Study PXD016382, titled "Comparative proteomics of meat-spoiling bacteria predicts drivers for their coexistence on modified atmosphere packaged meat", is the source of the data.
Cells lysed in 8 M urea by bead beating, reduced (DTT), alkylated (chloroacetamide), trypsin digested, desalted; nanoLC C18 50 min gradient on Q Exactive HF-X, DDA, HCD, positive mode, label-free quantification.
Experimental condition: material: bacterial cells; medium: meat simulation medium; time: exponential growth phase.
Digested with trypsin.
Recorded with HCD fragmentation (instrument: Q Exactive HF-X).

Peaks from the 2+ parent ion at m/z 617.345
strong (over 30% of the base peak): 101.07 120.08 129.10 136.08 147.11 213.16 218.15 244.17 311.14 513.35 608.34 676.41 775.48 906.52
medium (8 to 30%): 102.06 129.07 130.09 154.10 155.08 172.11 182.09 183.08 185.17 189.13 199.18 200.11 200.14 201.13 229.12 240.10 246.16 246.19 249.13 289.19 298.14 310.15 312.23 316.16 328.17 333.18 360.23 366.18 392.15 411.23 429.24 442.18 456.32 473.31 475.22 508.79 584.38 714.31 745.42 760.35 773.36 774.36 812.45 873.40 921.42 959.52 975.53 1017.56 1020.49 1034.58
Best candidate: QAQMVYGPLVK (confidence 99%)
Chemical formula: C56H92N14O15S | Calculated monoisotopic mass: 1232.6587 Da | Bonds covered: 8 of 10 | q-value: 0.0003 | Taxon: Leuconostoc gelidum | Neutral mass: 1232.675 Da | Order not fixed by the main ion series: Q1-A2, P8-L9
Peak assignments:
147.11: y1
246.19: y2
456.32: y4
513.35: y5
676.41: y6
775.48: y7
906.52: y8
1034.58: y9
200.11: b2
328.17: b3
129.10: y1-H2O
130.09: y1-NH3
1017.56: y9-NH3
182.09: b2-H2O
183.08: b2-NH3
310.15: b3-H2O
311.14: b3-NH3
442.18: b4-NH3
760.35: b7-H2O
101.07: a1
172.11: a2
608.34: p-H2O++
155.08: internal-GP
185.17: internal-LV-CO
213.16: internal-LV
136.08: immonium Y